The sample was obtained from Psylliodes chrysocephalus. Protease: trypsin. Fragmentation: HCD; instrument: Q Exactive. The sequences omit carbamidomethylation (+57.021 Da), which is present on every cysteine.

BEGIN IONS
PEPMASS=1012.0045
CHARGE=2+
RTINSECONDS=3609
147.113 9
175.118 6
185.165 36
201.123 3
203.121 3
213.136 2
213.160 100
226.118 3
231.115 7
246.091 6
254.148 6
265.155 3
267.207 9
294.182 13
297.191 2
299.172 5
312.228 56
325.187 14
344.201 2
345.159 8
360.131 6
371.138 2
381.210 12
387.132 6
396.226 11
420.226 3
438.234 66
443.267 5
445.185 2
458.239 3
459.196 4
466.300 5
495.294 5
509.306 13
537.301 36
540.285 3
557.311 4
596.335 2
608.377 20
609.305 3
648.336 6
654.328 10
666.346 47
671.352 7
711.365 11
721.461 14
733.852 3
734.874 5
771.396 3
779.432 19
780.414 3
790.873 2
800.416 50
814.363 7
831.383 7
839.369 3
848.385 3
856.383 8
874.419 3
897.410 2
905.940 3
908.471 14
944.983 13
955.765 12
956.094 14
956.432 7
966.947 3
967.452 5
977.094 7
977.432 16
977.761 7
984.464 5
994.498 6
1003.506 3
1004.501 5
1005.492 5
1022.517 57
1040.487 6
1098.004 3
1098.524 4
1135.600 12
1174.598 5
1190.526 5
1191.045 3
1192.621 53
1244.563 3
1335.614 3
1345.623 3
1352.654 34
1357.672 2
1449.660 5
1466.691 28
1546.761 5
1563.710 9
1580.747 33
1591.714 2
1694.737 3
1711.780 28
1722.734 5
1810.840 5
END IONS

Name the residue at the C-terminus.
Lysine, symbol K.

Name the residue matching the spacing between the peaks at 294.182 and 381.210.
Observed 87.028, residue mass 87.032, matched to serine (S).

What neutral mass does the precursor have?
Subtract 1.00728 from the m/z and multiply the result by 2: 2021.994 Da.

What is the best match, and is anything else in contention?
VLVMNNCGINEIEVGSFK
P(correct): 0.99

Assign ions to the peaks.
147.113 -> y1, 185.165 -> a2, 203.121 -> internal VM-CO, 213.160 -> b2, 231.115 -> internal VM, 246.091 -> internal MN, 294.182 -> y2, 312.228 -> b3, 344.201 -> internal LVM, 345.159 -> internal VMN, 360.131 -> internal MNN, 381.210 -> y3, 420.226 -> y4-H2O, 438.234 -> y4, 443.267 -> b4, 445.185 -> internal NCGI, 537.301 -> y5, 540.285 -> b5-NH3, 557.311 -> b5, 648.336 -> y6-H2O, 654.328 -> b6-NH3, 666.346 -> y6, 671.352 -> b6, 733.852 -> y13++, 779.432 -> y7, 790.873 -> y14++, 814.363 -> b7-NH3, 831.383 -> b7, 856.383 -> y15++, 897.410 -> y16-NH3++, 908.471 -> y8, 984.464 -> b9-NH3, 1004.501 -> y9-H2O, 1005.492 -> y9-NH3, 1022.517 -> y9, 1135.600 -> y10, 1174.598 -> y11-H2O, 1192.621 -> y11, 1244.563 -> b11, 1335.614 -> y12-NH3, 1352.654 -> y12, 1357.672 -> b12, 1449.660 -> y13-NH3, 1466.691 -> y13, 1563.710 -> y14-NH3, 1580.747 -> y14, 1694.737 -> y15-NH3, 1711.780 -> y15, 1810.840 -> y16

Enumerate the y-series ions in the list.
y1, y2, y3, y4, y5, y6, y7, y8, y9, y10, y11, y12, y13, y14, y15 and y16.

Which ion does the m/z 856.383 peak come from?
The annotation at m/z 856.383 is y15++, which stands for the last 15 residues (MNNCGINEIEVGSFK), charge 2+.